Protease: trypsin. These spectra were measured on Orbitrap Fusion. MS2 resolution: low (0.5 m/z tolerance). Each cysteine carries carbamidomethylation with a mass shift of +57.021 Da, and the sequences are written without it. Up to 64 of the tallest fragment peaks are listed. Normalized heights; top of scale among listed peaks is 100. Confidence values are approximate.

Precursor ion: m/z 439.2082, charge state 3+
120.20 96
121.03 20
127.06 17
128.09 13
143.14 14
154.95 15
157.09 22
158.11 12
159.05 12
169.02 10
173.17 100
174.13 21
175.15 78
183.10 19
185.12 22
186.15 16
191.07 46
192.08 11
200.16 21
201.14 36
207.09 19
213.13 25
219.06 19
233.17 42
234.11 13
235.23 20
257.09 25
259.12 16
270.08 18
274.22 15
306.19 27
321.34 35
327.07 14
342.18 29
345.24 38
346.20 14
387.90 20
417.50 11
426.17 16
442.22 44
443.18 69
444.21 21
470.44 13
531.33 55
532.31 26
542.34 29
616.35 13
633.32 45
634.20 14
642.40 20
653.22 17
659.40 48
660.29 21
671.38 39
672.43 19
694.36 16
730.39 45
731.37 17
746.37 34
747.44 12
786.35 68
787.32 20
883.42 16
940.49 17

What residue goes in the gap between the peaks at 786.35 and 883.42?
The difference is 97.07, which corresponds to proline (P), residue mass 97.05.

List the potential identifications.
LFDGPDEVHMR
Est. probability: 99%
Other candidates: none

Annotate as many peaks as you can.
immonium F (120.20); y1-H2O (157.09); y1 (175.15); a2 (233.17); y2 (306.19); b7²⁺ (387.90); y7²⁺ (442.22); y3 (443.18); y3 isotope (444.21); y4 (542.34); y5 (671.38); y5 isotope (672.43); y6 (786.35); y6 isotope (787.32); y7 (883.42); y8 (940.49)

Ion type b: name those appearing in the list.
b7.